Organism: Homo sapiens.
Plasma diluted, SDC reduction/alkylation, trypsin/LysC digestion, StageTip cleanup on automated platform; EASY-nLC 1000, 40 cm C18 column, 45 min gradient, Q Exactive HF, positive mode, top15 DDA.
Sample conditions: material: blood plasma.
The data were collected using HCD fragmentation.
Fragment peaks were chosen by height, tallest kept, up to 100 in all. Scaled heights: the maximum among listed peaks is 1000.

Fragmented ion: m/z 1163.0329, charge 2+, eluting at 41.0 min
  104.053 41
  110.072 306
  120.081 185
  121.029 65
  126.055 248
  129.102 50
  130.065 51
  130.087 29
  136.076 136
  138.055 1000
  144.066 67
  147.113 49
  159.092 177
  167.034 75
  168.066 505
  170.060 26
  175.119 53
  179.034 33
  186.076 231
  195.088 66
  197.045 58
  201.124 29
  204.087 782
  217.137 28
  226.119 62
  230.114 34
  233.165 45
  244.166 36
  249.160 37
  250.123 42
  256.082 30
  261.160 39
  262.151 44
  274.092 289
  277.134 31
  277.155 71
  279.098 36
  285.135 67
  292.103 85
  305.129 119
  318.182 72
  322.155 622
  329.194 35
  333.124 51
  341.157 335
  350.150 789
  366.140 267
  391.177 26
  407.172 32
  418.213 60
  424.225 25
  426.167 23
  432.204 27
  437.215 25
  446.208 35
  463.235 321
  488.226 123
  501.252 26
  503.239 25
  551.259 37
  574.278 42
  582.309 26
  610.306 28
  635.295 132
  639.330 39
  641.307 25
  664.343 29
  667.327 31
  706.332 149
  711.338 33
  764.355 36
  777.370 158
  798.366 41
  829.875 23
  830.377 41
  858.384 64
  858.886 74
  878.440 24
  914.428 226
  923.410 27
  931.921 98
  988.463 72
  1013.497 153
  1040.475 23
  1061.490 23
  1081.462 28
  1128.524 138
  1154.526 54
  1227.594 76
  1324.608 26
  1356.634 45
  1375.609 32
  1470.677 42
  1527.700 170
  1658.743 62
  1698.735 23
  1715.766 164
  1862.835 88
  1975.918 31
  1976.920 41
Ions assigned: 341.157 (y3), 488.226 (y4), 635.295 (y5), 706.332 (y6), 777.370 (y7), 914.428 (y8), 1013.497 (y9), 1128.524 (y10), 1227.594 (y11), 1356.634 (y12), 1470.677 (y13), 1527.700 (y14), 764.355 (y14^2+), 1658.743 (y15), 829.875 (y15^2+), 1715.766 (y16), 858.384 (y16^2+), 1862.835 (y17), 931.921 (y17^2+), 1975.918 (y18), 988.463 (y18^2+), 350.150 (b2), 463.235 (b3), 610.306 (b4), 667.327 (b5), 798.366 (b6), 1061.490 (b18^2+), 1698.735 (y16-17), 923.410 (y17-17^2+), 322.155 (a2), 582.309 (a4), 639.330 (a5), 1154.526 (parent-17^2+), 195.088 (int. HG), 233.165 (int. LF-28), 249.160 (int. YL-28), 261.160 (int. LF), 277.155 (int. YL), 285.135 (int. FH), 318.182 (int. LFG), 424.225 (int. YLF), 432.204 (int. FFH), 503.239 (int. AFFH), 104.053 (imm. M), 110.072 (imm. H), 120.081 (imm. F), 136.076 (imm. Y), 159.092 (imm. W), 830.377 (y15^2+ 13C), 858.886 (y16^2+ 13C), 1976.920 (y18 13C)
First choice: WYLFGMGNEVDVHAAFFHGQ
Estimated confidence: 99%
Modifications: none
Formula: C110H145N27O28S
Calculated mass: 2324.0473 Da
Mass error: +1.7 ppm
Matched intensity: 54%
Taxon: Homo sapiens
Neutral mass: 2324.051 Da
Stretches of unproven order: W1-Y2, G19-Q20